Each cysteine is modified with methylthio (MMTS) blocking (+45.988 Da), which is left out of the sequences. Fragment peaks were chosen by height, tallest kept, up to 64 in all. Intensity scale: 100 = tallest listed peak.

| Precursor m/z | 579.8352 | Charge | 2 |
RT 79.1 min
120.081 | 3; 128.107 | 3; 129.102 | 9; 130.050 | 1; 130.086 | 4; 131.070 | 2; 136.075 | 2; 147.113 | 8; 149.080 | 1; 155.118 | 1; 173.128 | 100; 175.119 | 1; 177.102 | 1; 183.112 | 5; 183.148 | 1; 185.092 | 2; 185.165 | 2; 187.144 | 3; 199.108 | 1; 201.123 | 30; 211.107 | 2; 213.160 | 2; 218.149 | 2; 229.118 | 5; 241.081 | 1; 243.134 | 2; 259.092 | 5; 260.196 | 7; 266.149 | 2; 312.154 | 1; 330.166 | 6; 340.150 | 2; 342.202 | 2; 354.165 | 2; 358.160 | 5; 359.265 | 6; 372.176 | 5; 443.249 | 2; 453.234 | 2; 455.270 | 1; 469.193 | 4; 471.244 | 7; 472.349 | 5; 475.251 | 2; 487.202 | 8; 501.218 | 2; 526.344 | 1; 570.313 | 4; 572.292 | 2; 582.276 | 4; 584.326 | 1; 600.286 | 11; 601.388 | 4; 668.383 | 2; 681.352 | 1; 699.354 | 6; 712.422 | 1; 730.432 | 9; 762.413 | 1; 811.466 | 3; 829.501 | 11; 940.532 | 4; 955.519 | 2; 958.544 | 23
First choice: TVEVEELVIK
Reliability: very strong
Modifications: none | Elemental formula: C52H91N11O18 | Mass error: +1.3 ppm | Bond coverage: 8 of 9 | Precursor neutral mass: 1157.656 Da | Order taken from the database: T1-V2
Fragment ions:
120.081 | 3 "?"; 128.107 | 3 "?"; 129.102 | 9 "y1-H2O+"; 130.050 | 1 "?"; 130.086 | 4 "y1-NH3+"; 131.070 | 2 "?"; 136.075 | 2 "?"; 147.113 | 8 "y1+"; 149.080 | 1 "?"; 155.118 | 1 "?"; 173.128 | 100 "a2+"; 175.119 | 1 "?"; 177.102 | 1 "?"; 183.112 | 5 "b2-H2O+"; 183.148 | 1 "?"; 185.092 | 2 "?"; 185.165 | 2 "int. LV-CO"; 187.144 | 3 "?"; 199.108 | 1 "?"; 201.123 | 30 "b2+"; 211.107 | 2 "int. VE-H2O"; 213.160 | 2 "int. LV"; 218.149 | 2 "?"; 229.118 | 5 "int. VE"; 241.081 | 1 "int. EE-H2O"; 243.134 | 2 "int. EL"; 259.092 | 5 "int. EE"; 260.196 | 7 "y2+"; 266.149 | 2 "?"; 312.154 | 1 "b3-H2O+"; 330.166 | 6 "b3+"; 340.150 | 2 "int. EVE-H2O"; 342.202 | 2 "int. ELV"; 354.165 | 2 "int. EEL-H2O"; 358.160 | 5 "int. EVE"; 359.265 | 6 "y3+"; 372.176 | 5 "int. EEL"; 443.249 | 2 "?"; 453.234 | 2 "?"; 455.270 | 1 "?"; 469.193 | 4 "?"; 471.244 | 7 "int. VEEL"; 472.349 | 5 "y4+"; 475.251 | 2 "?"; 487.202 | 8 "int. EVEE"; 501.218 | 2 "?"; 526.344 | 1 "?"; 570.313 | 4 "?"; 572.292 | 2 "?"; 582.276 | 4 "?"; 584.326 | 1 "?"; 600.286 | 11 "?"; 601.388 | 4 "y5+"; 668.383 | 2 "?"; 681.352 | 1 "?"; 699.354 | 6 "?"; 712.422 | 1 "y6-H2O+"; 730.432 | 9 "y6+"; 762.413 | 1 "?"; 811.466 | 3 "?"; 829.501 | 11 "y7+"; 940.532 | 4 "y8-H2O+"; 955.519 | 2 "?"; 958.544 | 23 "y8+"

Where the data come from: Organism: Marchantia polymorpha. Cleaved with trypsin. The fragmentation method was HCD, and the measurements were made on Orbitrap Exploris 480.